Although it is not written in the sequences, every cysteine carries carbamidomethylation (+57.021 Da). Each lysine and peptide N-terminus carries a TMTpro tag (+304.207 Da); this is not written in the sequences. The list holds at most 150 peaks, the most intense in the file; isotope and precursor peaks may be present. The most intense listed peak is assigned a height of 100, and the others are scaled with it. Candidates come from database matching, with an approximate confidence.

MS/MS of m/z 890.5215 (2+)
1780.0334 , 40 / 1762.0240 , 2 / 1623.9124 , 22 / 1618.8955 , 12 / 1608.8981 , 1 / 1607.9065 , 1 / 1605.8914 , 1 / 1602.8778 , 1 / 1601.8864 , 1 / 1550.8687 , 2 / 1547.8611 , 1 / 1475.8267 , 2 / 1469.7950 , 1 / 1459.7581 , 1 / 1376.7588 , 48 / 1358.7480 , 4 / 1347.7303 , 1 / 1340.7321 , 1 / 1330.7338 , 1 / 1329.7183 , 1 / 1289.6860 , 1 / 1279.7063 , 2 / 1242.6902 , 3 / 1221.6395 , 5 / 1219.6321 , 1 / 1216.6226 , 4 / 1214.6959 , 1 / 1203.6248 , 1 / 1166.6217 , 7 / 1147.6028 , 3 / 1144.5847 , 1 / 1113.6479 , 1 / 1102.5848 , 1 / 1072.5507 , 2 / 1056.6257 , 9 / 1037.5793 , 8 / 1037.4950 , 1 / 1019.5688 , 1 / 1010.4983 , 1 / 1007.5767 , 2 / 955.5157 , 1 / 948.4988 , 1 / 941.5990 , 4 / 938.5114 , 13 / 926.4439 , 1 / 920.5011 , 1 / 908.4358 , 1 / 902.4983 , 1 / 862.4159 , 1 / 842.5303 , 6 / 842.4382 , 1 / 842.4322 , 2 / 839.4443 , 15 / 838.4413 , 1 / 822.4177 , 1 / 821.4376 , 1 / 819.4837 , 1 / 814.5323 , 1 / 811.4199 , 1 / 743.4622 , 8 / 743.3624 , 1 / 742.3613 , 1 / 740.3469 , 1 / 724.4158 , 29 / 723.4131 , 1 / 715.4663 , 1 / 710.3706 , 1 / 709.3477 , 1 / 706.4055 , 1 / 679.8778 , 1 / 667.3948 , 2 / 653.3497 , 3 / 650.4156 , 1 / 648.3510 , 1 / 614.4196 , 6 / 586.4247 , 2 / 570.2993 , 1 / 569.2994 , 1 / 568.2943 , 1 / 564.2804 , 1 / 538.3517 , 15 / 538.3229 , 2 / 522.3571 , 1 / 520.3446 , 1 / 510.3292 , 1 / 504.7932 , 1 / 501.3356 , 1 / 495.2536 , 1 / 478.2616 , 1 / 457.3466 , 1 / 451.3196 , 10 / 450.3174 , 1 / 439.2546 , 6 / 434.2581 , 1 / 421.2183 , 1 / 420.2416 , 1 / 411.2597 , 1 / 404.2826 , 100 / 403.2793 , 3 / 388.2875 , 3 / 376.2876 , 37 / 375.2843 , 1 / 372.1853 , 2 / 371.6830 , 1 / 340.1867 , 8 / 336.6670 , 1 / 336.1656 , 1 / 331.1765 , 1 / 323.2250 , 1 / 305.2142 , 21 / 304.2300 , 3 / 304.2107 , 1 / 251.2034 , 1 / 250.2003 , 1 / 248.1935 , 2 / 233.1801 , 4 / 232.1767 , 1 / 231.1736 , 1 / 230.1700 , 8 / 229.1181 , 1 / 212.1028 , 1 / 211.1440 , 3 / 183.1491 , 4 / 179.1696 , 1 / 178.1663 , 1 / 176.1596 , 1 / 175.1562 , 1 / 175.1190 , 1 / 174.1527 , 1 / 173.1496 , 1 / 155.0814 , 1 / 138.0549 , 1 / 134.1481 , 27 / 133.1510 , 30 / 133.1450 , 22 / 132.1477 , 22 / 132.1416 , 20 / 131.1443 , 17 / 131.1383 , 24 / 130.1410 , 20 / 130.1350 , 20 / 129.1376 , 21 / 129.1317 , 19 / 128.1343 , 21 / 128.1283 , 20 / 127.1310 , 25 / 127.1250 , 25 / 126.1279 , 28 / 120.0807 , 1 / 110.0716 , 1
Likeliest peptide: VPIEVVDGESK
Estimated confidence: 0.99
Modified residues: only the fixed ones
Elemental formula: C67[13C]14H136N14[15N]4O25
Theoretical neutral mass: 1779.0275 Da
Error: +0.5 ppm
Share of listed intensity explained: 86%
Protein match: Band 4.1-like protein 3 isoform X1 (EPB41L3, A0A9F5MRV5)
Residues: 675-685
Protein's organism: Python bivittatus
Order taken from the database: none
Fragment annotation:
451.3196  y1
538.3517  y2
667.3948  y3
724.4158  y4
839.4443  y5
938.5114  y6
1037.5793  y7
1166.6217  y8
1279.7063  y9
1376.7588  y10
404.2826  b1
501.3356  b2
614.4196  b3
743.4622  b4
842.5303  b5
941.5990  b6
1056.6257  b7
1113.6479  b8
1242.6902  b9
1329.7183  b10
520.3446  y2-H2O
706.4055  y4-H2O
821.4376  y5-H2O
822.4177  y5-NH3
920.5011  y6-H2O
1019.5688  y7-H2O
1358.7480  y10-H2O
679.8778  y10-H2O²⁺
376.2876  a1
586.4247  a3
715.4663  a4
814.5323  a5
1214.6959  a9
1780.0334  parent
183.1491  int PI-CO
211.1440  int PI
229.1181  int EV
340.1867  int PIE
439.2546  int PIEV
538.3229  int PIEVV
653.3497  int PIEVVD
305.2142  whole tag
126.1279  reporter ion
127.1250  reporter ion
127.1310  reporter ion
128.1283  reporter ion
128.1343  reporter ion
129.1317  reporter ion
129.1376  reporter ion
130.1350  reporter ion
130.1410  reporter ion
131.1383  reporter ion
131.1443  reporter ion
132.1416  reporter ion
132.1477  reporter ion
133.1450  reporter ion
133.1510  reporter ion
134.1481  reporter ion

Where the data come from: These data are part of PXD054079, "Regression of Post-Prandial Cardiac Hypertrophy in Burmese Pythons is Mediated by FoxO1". Sample from Python bivittatus. Conditions of this sample: material: heart ventricle tissue; mixed: pooled feeding timepoints (TMT multiplex). enzyme=trypsin. The instrument used was Q Exactive HF-X. Fragments with a clear isotope pattern were recalculated as singly charged ions.